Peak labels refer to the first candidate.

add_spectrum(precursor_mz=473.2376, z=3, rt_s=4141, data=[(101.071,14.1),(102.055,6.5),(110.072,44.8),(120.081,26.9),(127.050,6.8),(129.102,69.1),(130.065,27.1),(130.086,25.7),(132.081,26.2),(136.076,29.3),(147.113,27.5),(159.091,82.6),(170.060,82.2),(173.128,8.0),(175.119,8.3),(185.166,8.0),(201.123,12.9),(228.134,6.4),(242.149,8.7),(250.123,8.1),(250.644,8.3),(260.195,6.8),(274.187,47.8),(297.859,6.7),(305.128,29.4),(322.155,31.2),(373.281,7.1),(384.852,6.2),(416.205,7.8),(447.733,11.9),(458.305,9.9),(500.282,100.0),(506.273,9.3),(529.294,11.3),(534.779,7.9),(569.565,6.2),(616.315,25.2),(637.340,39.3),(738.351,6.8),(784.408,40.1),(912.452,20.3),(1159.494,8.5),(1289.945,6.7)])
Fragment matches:
m/z 101.071: imm(Q)
m/z 102.055: imm(E)
m/z 110.072: imm(H)
m/z 120.081: imm(F)
m/z 136.076: imm(Y)
m/z 159.091: imm(W)
m/z 175.119: y(1)+
m/z 228.134: int VQ
m/z 250.644: y(4)++
m/z 274.187: y(2)+
m/z 322.155: a(2)+
m/z 447.733: y(7)-H2O++
m/z 500.282: y(4)+
m/z 506.273: y(8)++
m/z 534.779: y(9)++
m/z 616.315: y(10)++
m/z 637.340: y(5)+
m/z 784.408: y(6)+
m/z 912.452: y(7)+
Shortlist:
#1 WYGVQFHPEVR	99%
Molecular formula: C68H92N18O16
Calculated mass: 1416.6939 Da
Mass error: -2.0 ppm
Cleavages seen: 9 of 10
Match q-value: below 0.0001
Protein: GMP synthase [glutamine-hydrolyzing] (guaA, P29727)
Species: Bacillus subtilis
Precursor neutral mass: 1416.691 Da
Order not fixed by the main ion series: P8-E9

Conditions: Organisms in this study: Escherichia coli and Bacillus subtilis subsp. subtilis 6051-HGW. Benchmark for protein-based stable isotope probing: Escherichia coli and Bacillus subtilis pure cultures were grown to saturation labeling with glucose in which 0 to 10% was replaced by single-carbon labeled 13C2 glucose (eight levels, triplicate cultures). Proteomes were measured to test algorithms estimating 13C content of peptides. Cell pellets lysed in SDS/DTT buffer at 95 °C, FASP tryptic digestion; 400-800 ng peptides on C18 precolumn and 50 cm PepMap C18 column, 140 min gradient, Q Exactive Plus, MS1 resolution 70,000, data-dependent MS/MS. The sample was digested using trypsin. The instrument was Q Exactive Plus, and the fragmentation method was HCD.